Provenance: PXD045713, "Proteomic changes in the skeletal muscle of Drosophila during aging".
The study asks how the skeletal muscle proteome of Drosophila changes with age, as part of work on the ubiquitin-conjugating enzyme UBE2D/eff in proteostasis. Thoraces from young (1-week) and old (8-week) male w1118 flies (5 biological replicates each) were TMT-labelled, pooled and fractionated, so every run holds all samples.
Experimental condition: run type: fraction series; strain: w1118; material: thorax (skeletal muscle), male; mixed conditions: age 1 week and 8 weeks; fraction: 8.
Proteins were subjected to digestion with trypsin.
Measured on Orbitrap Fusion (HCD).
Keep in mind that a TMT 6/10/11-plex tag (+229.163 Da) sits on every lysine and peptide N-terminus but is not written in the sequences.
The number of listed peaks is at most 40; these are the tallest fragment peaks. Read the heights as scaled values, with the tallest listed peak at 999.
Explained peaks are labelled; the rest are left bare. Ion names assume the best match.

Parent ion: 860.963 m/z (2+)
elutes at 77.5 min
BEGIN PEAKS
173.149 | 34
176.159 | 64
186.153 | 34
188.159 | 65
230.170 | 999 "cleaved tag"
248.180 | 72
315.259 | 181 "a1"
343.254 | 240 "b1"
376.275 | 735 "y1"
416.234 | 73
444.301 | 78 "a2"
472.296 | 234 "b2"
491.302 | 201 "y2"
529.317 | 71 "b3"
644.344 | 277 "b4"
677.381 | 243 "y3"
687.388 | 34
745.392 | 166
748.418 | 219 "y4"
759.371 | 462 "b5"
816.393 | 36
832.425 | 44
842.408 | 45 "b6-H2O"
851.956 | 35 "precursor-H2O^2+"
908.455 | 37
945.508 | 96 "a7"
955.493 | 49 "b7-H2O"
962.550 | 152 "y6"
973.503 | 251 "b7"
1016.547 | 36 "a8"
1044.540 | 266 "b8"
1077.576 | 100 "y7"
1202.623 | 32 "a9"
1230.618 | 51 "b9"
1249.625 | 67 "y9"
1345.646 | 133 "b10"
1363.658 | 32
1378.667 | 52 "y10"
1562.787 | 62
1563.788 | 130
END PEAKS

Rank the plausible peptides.
LEGDDTLAWDK, near certain

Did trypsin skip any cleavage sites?
No missed cleavages.